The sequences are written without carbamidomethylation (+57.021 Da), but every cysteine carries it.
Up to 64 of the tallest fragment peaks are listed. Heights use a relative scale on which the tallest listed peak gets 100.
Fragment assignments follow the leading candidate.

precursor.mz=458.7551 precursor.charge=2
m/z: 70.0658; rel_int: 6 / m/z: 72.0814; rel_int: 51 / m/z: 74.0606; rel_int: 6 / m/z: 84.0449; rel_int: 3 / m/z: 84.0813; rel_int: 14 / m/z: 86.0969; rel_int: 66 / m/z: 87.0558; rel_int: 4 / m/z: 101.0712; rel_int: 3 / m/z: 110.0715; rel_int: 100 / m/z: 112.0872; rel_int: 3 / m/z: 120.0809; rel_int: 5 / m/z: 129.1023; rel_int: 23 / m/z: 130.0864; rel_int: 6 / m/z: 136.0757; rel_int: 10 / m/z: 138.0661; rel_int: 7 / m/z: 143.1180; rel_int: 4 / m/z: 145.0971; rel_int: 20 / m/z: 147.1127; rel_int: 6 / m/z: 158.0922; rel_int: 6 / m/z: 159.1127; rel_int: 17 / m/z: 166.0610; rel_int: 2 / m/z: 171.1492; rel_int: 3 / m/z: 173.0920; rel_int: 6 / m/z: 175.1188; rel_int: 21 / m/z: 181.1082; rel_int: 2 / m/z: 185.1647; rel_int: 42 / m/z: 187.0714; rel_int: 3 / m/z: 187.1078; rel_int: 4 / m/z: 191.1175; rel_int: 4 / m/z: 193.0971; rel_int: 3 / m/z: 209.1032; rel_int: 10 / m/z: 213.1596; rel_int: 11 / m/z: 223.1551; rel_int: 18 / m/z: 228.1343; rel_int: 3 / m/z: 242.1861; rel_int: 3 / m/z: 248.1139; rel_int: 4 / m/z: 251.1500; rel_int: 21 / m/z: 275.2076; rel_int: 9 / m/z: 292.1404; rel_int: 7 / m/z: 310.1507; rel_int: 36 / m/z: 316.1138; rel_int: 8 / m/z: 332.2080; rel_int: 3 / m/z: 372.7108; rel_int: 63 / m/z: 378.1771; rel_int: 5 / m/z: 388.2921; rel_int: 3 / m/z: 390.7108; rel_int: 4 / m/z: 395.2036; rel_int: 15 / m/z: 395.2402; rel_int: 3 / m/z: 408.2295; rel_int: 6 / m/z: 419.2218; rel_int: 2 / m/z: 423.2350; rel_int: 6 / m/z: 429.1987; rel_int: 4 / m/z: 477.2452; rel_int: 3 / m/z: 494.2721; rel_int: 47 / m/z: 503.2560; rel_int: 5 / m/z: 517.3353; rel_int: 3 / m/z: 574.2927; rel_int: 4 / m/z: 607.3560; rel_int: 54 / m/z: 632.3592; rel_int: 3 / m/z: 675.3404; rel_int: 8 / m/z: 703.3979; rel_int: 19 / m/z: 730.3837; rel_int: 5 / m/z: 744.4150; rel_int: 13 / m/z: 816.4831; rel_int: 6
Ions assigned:
y1 +R 175.1188
y3 +GY 395.2036
y4 +V 494.2721
y5 +L 607.3560
y6 +H 744.4150
y6^2+ 372.7108
y7^2+ +A 408.2295
b2 +TA 173.0920
b3 +H 310.1507
b4 +L 423.2350
y1-NH3 158.0922
y3-NH3 378.1771
y4-NH3 477.2452
b3-H2O 292.1404
a1 74.0606
a2 145.0971
a4 395.2402
internal AH-CO 181.1082
internal LV-CO 185.1647
internal AH 209.1032
internal LV 213.1596
internal HL-CO 223.1551
internal HL 251.1500
immonium V 72.0814
immonium L/I 86.0969
immonium H 110.0715
immonium R-NH3 112.0872
immonium Y 136.0757
Likeliest peptide: TAHLVGYR
Match confidence: 99%
Elemental formula: C41H65N13O11
Monoisotopic mass: 915.4926 Da
Precursor mass error: +3.3 ppm
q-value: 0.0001
Species: Coprothermobacter proteolyticus

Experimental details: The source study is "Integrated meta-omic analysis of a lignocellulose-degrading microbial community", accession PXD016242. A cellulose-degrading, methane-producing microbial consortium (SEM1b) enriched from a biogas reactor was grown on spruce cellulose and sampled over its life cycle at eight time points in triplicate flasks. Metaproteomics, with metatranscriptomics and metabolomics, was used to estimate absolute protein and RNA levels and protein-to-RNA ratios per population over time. The sample: organism: SEM1b microbial consortium (Ruminiclostridium thermocellum, Coprothermobacter proteolyticus, Methanothermobacter thermautotrophicus and others); material: cells from culture; medium: spruce cellulose medium; time: 23 h. Protein cleavage by trypsin. Measured on Q Exactive (HCD).